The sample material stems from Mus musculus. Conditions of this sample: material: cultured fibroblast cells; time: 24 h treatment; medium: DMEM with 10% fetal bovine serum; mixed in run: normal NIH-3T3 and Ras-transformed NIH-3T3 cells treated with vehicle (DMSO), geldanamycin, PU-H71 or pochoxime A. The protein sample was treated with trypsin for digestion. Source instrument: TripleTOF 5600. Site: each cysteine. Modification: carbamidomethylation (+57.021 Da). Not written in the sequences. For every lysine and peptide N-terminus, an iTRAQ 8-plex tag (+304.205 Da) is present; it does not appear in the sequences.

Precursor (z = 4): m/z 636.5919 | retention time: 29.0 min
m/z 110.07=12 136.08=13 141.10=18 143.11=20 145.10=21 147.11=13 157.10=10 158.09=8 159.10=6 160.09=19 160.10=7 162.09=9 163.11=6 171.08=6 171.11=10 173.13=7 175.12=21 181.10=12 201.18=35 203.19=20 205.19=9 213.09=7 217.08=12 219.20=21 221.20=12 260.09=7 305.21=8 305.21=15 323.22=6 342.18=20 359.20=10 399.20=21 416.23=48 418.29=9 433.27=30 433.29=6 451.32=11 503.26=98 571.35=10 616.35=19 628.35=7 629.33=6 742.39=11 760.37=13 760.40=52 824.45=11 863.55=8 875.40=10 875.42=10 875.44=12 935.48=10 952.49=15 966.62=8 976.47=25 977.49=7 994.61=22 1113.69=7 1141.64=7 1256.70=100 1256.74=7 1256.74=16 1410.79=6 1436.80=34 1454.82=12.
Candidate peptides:
#1 QKEFDPTITDGSLSGPSR [99%]
Modifications: only the fixed ones
Monoisotopic mass: 2542.3489 Da
Error: -4.1 ppm
Species: Mus musculus
Neutral mass: 2542.338 Da
Annotated peaks: y1-NH3 158.09, y1 175.12, internal-DP 213.09, internal-TD 217.08, internal-DGS 260.09, y3-NH3 342.18, y3 359.20, y4-NH3 399.20, y4 416.23, b1 433.27, b2²⁺ 433.29, y5 503.26, b4²⁺ 571.35, y6 616.35, y8-H2O 742.39, y8 760.40, internal-KEFD 824.45, y9 875.42, a3 966.62, y10 976.47, b3 994.61, b5 1256.70, b7-H2O 1436.80, b7 1454.82